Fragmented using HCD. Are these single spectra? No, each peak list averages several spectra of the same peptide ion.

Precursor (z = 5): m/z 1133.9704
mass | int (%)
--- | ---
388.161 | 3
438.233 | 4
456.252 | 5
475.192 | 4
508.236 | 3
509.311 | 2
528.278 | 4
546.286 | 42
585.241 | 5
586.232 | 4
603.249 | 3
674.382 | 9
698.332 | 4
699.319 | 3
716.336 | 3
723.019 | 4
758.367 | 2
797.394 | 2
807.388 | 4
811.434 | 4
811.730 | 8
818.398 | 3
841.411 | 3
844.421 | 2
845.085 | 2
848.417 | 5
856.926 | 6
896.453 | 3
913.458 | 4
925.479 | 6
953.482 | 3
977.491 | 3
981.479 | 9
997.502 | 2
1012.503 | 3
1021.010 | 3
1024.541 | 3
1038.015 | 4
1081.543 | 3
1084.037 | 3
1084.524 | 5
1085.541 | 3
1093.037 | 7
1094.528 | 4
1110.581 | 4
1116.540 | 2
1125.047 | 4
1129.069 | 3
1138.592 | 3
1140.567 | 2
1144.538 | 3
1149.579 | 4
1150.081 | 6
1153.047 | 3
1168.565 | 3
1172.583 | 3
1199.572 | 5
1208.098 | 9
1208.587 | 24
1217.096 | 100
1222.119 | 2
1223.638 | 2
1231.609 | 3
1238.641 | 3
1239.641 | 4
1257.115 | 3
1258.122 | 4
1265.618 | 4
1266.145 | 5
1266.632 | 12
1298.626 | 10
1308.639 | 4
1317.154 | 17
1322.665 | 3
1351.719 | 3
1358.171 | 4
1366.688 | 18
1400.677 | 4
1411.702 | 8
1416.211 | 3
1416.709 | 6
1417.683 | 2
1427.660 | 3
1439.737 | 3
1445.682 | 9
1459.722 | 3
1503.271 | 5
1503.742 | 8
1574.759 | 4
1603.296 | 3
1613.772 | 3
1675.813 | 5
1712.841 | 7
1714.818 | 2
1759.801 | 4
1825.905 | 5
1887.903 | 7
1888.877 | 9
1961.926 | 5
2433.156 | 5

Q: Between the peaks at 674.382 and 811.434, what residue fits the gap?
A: Between the peaks lies a gap of 137.052, matching histidine (H), for which the residue mass is 137.059.

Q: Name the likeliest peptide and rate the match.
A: SWNSGALTSGVHTFPAVLQSSGLYSLSSVVTVPSSSLGTQTYIC(+57.02)NVNHKPSNTK (firm, 99%)

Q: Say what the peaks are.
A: 546.286 -> y5 | 674.382 -> y6 | 811.434 -> y7 | 925.479 -> y8 | 1024.541 -> y9 | 1138.592 -> y10 | 1411.702 -> y12 | 1574.759 -> y13 | 1675.813 -> y14 | 1961.926 -> y17 | 981.479 -> y17²⁺ | 1038.015 -> y18²⁺ | 1081.543 -> y19²⁺ | 1125.047 -> y20²⁺ | 1168.565 -> y21²⁺ | 2433.156 -> y22 | 1217.096 -> y22²⁺ | 811.730 -> y22³⁺ | 1266.632 -> y23²⁺ | 1317.154 -> y24²⁺ | 1366.688 -> y25²⁺ | 1416.211 -> y26²⁺ | 1459.722 -> y27²⁺ | 1503.271 -> y28²⁺ | 1603.296 -> y30²⁺ | 388.161 -> b3 | 475.192 -> b4 | 603.249 -> b6 | 716.336 -> b7 | 1298.626 -> b13 | 1445.682 -> b14 | 1613.772 -> b16 | 807.388 -> b16²⁺ | 1712.841 -> b17 | 856.926 -> b17²⁺ | 1825.905 -> b18 | 913.458 -> b18²⁺ | 977.491 -> b19²⁺ | 1021.010 -> b20²⁺ | 1093.037 -> b22²⁺ | 1149.579 -> b23²⁺ | 528.278 -> y5-H2O | 1887.903 -> y16-NH3 | 1116.540 -> y20-NH3²⁺ | 1208.098 -> y22-H2O²⁺ | 1208.587 -> y22-NH3²⁺ | 1258.122 -> y23-NH3²⁺ | 1308.639 -> y24-NH3²⁺ | 1358.171 -> y25-NH3²⁺ | 585.241 -> b6-H2O | 586.232 -> b6-NH3 | 698.332 -> b7-H2O | 699.319 -> b7-NH3 | 1427.660 -> b14-H2O | 848.417 -> b17-NH3²⁺ | 1012.503 -> b20-NH3²⁺ | 1084.037 -> b22-H2O²⁺ | 1084.524 -> b22-NH3²⁺ | 1140.567 -> b23-H2O²⁺ | 1222.119 -> b24-H2O²⁺ | 1265.618 -> b25-H2O²⁺ | 1322.665 -> b26-NH3²⁺ | 1417.683 -> a14 | 509.311 -> internal PAVLQ | 1150.081 -> b23²⁺+i | 1416.709 -> y26²⁺+i | 1888.877 -> y16-NH3+i

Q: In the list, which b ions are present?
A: b3, b4, b6, b7, b13, b14, b16, b17, b18, b19, b20, b22 and b23.

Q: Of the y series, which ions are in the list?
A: y5, y6, y7, y8, y9, y10, y12, y13, y14, y17, y18, y19, y20, y21, y22, y23, y24, y25, y26, y27, y28 and y30.